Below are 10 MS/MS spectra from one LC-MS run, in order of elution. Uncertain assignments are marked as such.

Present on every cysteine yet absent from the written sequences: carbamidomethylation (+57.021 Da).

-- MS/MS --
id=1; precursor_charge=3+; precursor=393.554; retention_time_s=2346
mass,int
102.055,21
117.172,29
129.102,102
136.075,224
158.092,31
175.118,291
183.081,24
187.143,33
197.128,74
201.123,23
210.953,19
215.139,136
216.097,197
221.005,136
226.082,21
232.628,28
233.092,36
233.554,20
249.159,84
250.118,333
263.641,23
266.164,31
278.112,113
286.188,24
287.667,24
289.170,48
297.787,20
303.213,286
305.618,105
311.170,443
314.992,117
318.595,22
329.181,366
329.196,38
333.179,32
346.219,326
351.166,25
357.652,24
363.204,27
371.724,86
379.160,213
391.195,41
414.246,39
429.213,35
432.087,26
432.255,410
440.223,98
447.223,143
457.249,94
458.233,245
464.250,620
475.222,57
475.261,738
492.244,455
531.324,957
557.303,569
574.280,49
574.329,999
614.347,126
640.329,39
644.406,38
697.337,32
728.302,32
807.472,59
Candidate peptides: {"ITNYIVEK(carb)R": "90%"}
Modified residues: carbamylation on K8
Formula: C52H87N15O16
Annotation:
y(4)	574.329
y(3)	475.261
a(4)	464.250
y(4)-17	557.303
b(4)	492.244
b(3)-18	311.170
b(3)	329.181
internal NY-28	250.118
y(2)	346.219
y(1)	175.118
y(3)-17	458.233
imm. Y	136.075
internal TNY	379.160
internal TN	216.097
b(2)	215.139
internal NY	278.112
y(3)-18	457.249
b(2)-18	197.128
b(4)-17	475.222
internal NYI	391.195
y(2)-17	329.196
a(2)	187.143
y(1)-17	158.092
y(4)^2	287.667
imm. E	102.055

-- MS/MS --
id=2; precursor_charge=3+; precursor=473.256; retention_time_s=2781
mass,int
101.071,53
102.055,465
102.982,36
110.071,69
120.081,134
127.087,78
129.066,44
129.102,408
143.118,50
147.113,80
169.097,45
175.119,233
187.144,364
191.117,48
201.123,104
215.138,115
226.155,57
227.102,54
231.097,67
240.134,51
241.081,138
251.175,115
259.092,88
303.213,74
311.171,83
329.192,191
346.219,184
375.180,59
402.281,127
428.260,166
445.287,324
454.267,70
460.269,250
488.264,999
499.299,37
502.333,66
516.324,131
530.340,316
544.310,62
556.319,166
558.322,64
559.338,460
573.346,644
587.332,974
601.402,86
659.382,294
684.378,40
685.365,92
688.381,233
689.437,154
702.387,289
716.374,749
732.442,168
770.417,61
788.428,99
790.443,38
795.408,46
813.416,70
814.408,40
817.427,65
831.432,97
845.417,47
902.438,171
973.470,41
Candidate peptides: {"RMSLVEEGAVK(carb)R": "90%"}
Modified residues: carbamylation on K11
Formula: C58H104N20O19S
Annotation:
b(4)	488.264
b(5)	587.332
b(6)	716.374
y(5)	573.346
imm. E	102.055
a(5)	559.338
y(3)	445.287
y(6)	702.387
a(4)	460.269
a(6)	688.381
y(1)	175.119
y(2)-17	329.192
y(2)	346.219
b(8)	902.438
y(3)-17	428.260
y(5)-17	556.319
internal EE-18	241.081
y(4)	516.324
internal SL	201.123
y(7)	831.432
y(6)-17	685.365
internal EE	259.092
y(7)-18	813.416
internal EE-28	231.097
a(7)	817.427
b(3)	375.180
internal GA-28	101.071
b(7)	845.417
internal GA	129.066
b(9)	973.470
y(6)-18	684.378
y(7)-17	814.408
y(4)-17	499.299

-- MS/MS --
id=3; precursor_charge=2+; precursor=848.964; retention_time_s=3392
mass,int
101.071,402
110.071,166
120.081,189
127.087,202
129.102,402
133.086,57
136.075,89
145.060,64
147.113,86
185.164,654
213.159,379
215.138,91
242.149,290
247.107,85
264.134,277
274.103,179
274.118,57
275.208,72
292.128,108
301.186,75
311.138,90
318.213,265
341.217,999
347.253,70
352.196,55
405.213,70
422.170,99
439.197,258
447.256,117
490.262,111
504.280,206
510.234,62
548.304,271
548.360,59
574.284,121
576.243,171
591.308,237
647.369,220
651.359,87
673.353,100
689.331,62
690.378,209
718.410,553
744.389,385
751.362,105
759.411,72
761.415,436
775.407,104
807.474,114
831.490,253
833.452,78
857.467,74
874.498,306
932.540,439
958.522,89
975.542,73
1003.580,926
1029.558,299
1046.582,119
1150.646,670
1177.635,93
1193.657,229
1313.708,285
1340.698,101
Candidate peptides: {"VIQYFATIAVTGDK(carb)K": "90%"}
Modified residues: carbamylation on K14
Formula: C78H125N19O23
Annotation:
b(3)	341.217
a(2)	185.164
y(7)	761.415
imm. Q	101.071
y(1)-18	129.102
y(7)-17	744.389
b(2)	213.159
y(8)	874.498
y(10)-17	1029.558
internal IQ	242.149
internal QY-28	264.134
y(2)	318.213
internal QYF	439.197
y(5)	591.308
y(11)	1193.657
y(6)	690.378
b(4)	504.280
imm. F	120.081
internal TGD	274.103
y(5)-17	574.284
y(10)	1046.582
y(4)	490.262
internal QY	292.128
y(6)-17	673.353
internal TI	215.138
internal YF	311.138
imm. Y	136.075
y(9)-17	958.522
y(1)	147.113
y(2)-17	301.186
y(8)-17	857.467
y(9)	975.542
internal IQY	405.213
internal QYFA	510.234

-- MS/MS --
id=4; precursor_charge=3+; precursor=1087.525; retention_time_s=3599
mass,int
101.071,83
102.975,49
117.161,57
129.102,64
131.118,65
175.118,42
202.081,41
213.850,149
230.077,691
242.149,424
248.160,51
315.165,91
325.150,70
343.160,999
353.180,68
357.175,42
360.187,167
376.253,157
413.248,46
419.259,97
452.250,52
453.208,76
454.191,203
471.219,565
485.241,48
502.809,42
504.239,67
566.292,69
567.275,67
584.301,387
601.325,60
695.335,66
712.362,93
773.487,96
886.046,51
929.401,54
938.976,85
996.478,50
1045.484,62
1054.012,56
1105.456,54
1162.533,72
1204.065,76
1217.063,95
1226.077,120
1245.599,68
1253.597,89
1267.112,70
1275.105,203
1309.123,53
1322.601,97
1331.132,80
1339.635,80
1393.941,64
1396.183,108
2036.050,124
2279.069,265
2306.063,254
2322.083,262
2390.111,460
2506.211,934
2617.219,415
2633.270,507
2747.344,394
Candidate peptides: not identified

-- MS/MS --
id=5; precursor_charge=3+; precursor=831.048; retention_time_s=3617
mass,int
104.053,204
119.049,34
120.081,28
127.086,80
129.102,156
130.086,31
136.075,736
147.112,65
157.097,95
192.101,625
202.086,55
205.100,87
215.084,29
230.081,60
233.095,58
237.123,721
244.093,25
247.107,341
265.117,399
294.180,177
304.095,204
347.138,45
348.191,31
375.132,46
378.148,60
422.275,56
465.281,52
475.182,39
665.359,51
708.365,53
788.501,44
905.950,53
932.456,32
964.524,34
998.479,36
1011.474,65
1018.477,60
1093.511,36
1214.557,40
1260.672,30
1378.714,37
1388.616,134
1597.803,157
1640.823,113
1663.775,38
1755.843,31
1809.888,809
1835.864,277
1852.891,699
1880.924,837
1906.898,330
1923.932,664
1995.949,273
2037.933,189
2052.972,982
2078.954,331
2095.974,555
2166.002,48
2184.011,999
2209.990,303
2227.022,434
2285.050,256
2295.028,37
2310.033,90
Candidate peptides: no reliable match

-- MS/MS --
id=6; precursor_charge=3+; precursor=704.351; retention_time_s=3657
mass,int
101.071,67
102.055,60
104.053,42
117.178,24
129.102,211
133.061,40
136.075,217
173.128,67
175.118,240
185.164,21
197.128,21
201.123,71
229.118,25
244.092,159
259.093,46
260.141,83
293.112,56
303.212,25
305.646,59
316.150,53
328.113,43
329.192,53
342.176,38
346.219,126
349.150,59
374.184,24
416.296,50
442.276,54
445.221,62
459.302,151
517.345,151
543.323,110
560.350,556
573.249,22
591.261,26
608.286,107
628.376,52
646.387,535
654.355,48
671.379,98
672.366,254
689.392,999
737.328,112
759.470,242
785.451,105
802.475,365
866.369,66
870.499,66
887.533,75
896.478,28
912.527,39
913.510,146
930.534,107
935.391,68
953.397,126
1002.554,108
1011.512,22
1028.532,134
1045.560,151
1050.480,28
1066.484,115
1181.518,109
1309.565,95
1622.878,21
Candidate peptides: {"MKNAYEESLDQLETLK(carb)R": "90%"}
Modified residues: carbamylation on K16
Formula: C89H147N25O32S
Annotation:
y(5)	689.392
y(4)	560.350
y(6)	802.475
y(5)-17	672.366
y(1)	175.118
imm. Y	136.075
internal DQ	244.092
y(8)	1045.560
y(3)	459.302
y(7)-17	913.510
y(8)-17	1028.532
y(2)	346.219
b(8)	953.397
b(9)	1066.484
b(6)	737.328
y(4)-17	543.323
b(10)	1181.518
b(5)	608.286
y(7)	930.534
y(6)-17	785.451
y(5)-18	671.379
b(11)	1309.565
b(2)	260.141
internal SL	201.123
b(8)-18	935.391
internal SL-28	173.128
imm. Q	101.071
b(7)	866.369
b(4)	445.221
imm. E	102.055
internal NAY	349.150
internal YE	293.112
y(3)-17	442.276
internal SLD	316.150
y(2)-17	329.192
internal EE	259.093
imm. M	104.053
y(7)-18	912.527
b(10)^2	591.261
internal LD	229.118
b(3)	374.184

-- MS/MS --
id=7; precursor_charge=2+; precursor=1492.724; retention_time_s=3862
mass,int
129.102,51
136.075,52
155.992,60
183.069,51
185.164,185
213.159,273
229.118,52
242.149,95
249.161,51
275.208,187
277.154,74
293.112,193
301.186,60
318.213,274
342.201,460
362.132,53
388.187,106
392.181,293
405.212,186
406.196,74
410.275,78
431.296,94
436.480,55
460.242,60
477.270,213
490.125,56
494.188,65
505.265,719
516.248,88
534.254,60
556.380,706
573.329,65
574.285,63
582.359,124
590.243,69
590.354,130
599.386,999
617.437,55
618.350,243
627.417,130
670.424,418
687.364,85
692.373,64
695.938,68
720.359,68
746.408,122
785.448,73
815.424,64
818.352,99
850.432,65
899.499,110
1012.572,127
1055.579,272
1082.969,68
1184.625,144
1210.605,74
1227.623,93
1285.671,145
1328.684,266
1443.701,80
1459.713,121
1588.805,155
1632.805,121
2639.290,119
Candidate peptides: {"IVEYLQSYDEITAMTGDGVNDAPALK(carb)K": "85%"}
Modified residues: carbamylation on K26
Formula: C130H206N32O46S
Annotation:
y(5)	599.386
b(4)	505.265
b(3)	342.201
y(6)	670.424
internal VEY	392.181
y(2)	318.213
b(2)	213.159
y(10)	1055.579
y(13)	1328.684
b(5)	618.350
a(4)	477.270
internal EY	293.112
internal YLQ	405.212
a(2)	185.164
a(5)	590.354
y(5)-17	582.359
b(6)	746.408
y(14)	1459.713
y(8)	899.499
internal EYL-18	388.187
internal LQ	242.149
y(3)	431.296
y(12)	1227.623
internal EYL	406.196
y(12)-17	1210.605
internal YL	277.154
y(7)	785.448
internal QSYD	494.188
b(7)-18	815.424
y(2)-17	301.186
internal EYLQ	534.254
imm. Y	136.075
internal VE	229.118
internal YL-28	249.161
y(1)-18	129.102

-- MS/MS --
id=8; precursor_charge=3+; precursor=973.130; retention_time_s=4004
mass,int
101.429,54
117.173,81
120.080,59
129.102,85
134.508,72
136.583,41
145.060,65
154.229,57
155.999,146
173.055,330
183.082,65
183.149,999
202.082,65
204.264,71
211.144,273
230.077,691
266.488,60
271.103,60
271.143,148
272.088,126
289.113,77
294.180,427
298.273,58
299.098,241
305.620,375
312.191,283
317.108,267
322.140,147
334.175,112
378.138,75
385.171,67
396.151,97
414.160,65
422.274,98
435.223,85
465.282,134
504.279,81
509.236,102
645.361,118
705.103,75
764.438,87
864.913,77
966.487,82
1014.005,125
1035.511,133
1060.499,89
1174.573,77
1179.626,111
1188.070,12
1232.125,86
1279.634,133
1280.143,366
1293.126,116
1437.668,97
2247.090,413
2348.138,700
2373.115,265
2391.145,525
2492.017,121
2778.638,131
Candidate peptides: {"DGGSPITGYLVEYQEEGDKDWIK(carb)FK": "80%", "DGGSPITGYLVEYQEEGDK(carb)DWIKFK": "10%"}
Annotation, taking the likeliest candidate:
b(3)	230.077
y(19)	2391.145
y(2)	294.180
b(2)	173.055
internal PIT	312.191
b(4)	317.108
y(19)-18	2373.115
b(4)-18	299.098
internal TGY	322.140
y(3)	465.282
y(16)^2	1035.511
internal PITGYL	645.361
internal GYL	334.175
b(6)-18	509.236
b(5)-18	396.151
y(5)	764.438
internal ITGY	435.223
y(1)-18	129.102
y(13)^2	864.913
a(4)	289.113
b(5)	414.160
a(3)	202.082
a(2)	145.060
imm. F	120.080

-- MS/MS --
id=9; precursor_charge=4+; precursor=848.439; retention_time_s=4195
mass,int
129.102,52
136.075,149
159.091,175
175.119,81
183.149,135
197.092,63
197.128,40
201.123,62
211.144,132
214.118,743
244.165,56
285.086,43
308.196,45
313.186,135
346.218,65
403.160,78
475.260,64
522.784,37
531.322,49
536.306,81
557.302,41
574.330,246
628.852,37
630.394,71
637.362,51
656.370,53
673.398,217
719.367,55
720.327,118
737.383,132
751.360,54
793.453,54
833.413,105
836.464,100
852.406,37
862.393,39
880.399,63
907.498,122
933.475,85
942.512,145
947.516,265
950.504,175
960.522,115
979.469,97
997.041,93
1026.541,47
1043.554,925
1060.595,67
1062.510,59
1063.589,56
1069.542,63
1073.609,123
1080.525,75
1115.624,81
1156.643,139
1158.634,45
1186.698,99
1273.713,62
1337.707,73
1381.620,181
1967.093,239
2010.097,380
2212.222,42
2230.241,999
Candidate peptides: {"EVSKDSAYVTWDPPIIDGGSPIINYVVEK(carb)R": "40%"}
Annotation:
y(18)	2010.097
y(4)	574.330
y(5)	673.398
b(12)	1381.620
y(7)	950.504
y(3)^3	159.091
imm. Y	136.075
y(6)	836.464
b(9)	979.469
y(18)-17^2	997.041
y(7)-17	933.475
internal PPIID	536.306
y(1)	175.119
internal TWD	403.160
b(10)	1080.525
y(23)^2	1337.707
y(2)	346.218
y(3)	475.260
b(8)	880.399
a(2)	201.123
y(10)	1273.713
b(10)-18	1062.510
y(8)	1063.589
y(5)-17	656.370
y(10)^2	637.362
internal PPI	308.196
y(4)-17	557.302
b(8)-18	862.393
y(10)-17^2	628.852
a(8)	852.406

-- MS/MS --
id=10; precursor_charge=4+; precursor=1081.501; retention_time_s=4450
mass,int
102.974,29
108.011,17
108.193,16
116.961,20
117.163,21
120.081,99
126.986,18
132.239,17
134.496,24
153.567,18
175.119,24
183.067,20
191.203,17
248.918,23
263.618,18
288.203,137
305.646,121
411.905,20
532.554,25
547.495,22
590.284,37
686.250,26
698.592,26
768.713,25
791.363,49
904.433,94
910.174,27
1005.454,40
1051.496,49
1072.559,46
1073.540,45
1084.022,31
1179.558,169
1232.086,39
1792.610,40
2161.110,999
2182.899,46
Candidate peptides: {"FRCPETLFQPSFIGMESAGIHETTYNSIM(ox)K(ac)CDIDIR at M+1": "30%", "FRCPETLFQPSFIGM(ox)ESAGIHETTYNSIMK(ac)CDIDIR at M+1": "15%", "FRCPETLFQPSFIGMESAGIHETTYN(deam)SIM(ox)K(ac)CDIDIR": "5%", "FRCPETLFQP(ox)SFIGMESAGIHETTYNSIMK(ac)CDIDIR at M+1": "5%"}
Annotation, taking the likeliest candidate:
b(9)	1179.558
y(2)	288.203
imm. F	120.081
b(7)	904.433
b(8)	1051.496
b(6)	791.363
b(26)^3	1005.454
b(9)^2	590.284
y(17)^2	1084.022
y(1)	175.119

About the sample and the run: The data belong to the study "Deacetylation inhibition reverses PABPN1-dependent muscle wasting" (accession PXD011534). Biological source: Mus musculus. Protein cleavage by trypsin. Spectra from Q Exactive.